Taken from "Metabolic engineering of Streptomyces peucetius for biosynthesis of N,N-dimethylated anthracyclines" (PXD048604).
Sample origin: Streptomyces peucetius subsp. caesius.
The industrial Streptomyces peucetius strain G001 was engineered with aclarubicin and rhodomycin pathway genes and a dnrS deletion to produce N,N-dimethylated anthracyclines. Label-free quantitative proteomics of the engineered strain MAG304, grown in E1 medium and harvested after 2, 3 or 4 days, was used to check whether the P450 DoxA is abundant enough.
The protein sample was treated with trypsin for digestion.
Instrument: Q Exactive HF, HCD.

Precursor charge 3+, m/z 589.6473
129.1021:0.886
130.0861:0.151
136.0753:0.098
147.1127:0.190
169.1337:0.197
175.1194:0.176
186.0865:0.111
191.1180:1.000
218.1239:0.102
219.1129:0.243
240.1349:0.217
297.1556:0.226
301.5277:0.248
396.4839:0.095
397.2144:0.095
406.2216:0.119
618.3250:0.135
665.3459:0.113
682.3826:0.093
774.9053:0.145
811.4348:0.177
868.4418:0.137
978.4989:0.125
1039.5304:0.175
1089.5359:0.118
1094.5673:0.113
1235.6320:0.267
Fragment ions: y1 +K = 147.1127, y6 = 811.4348, y6^2 = 406.2216, y7 +G = 868.4418, y9 +GN = 1039.5304, y11 +PV = 1235.6320, y11^2 = 618.3250, y12^2 +K = 682.3826, y14^2 +GQ = 774.9053, b2 +AF = 219.1129, y1-H2O = 129.1021, y1-NH3 = 130.0861, y6-H2O^2 = 397.2144, a2 = 191.1180, int(GQ) = 186.0865, Y immonium = 136.0753
Plausible peptides: {"AFGQKPVGNGPYKFEK": "90%"}
Mods: none
Elemental formula: C83H123N21O22
Calculated monoisotopic mass: 1765.9152 Da
Error: +2.8 ppm
Share of listed intensity explained: 70%
Bond coverage: 7 of 15
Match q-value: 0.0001
Protein match: ABC transporter substrate-binding protein (OGH68_23870, A0ABY6IDD0)
Residues: 206-221
Species: Streptomyces peucetius
Measured neutral mass: 1765.920 Da